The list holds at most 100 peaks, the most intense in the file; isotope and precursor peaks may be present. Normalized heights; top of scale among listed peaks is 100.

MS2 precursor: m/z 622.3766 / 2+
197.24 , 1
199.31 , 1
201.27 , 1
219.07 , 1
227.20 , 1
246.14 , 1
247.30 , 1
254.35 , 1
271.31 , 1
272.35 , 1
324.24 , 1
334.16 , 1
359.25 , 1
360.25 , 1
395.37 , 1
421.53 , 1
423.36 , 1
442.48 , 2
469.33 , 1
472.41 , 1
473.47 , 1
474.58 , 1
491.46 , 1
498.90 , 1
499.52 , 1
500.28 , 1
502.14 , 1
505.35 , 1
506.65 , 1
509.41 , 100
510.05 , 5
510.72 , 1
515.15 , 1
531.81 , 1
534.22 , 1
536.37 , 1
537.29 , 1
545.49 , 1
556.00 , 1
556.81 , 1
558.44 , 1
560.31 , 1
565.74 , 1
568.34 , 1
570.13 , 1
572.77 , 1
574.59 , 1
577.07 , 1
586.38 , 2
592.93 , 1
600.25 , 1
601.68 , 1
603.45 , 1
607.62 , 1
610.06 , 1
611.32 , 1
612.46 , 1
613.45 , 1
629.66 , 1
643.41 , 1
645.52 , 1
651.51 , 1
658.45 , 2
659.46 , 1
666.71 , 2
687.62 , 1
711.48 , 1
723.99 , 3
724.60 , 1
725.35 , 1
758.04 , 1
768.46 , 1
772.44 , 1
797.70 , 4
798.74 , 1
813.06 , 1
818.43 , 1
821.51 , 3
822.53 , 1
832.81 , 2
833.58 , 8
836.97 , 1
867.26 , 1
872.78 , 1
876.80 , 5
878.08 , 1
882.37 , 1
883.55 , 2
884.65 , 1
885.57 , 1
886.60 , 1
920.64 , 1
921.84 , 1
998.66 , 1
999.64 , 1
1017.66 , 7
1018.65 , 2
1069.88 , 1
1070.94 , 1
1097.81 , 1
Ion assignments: 658.45 y6+; 821.51 y7+ +Y; 1017.66 y9+ +PV; 509.41 y9++; 659.46 y6+ isotope; 822.53 y7+ isotope; 1018.65 y9+ isotope
Best hit: LLPVYGEILAR - 99%
PTMs: none | Formula: C59H98N14O15 | Calculated monoisotopic mass: 1242.7336 Da | Mass error: +4.0 ppm | Bonds covered: 3 of 10 | Protein match: 5-methyltetrahydropteroyltriglutamate--homocysteine methyltransferase (metE, A0A1E7YXM6) | Organism: Acidithiobacillus caldus

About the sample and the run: This sample is of Acidithiobacillus caldus origin. Reference proteome of the acidophilic sulfur-oxidising bacterium Acidithiobacillus caldus grown axenically in continuous culture, part of a biomining project studying planktonic and biofilm cells of single and mixed acidophile cultures on chalcopyrite. Digestion was done with trypsin. Setup: LTQ Orbitrap Elite, CID. Fragments were measured at unit resolution, so match them within 0.5 m/z.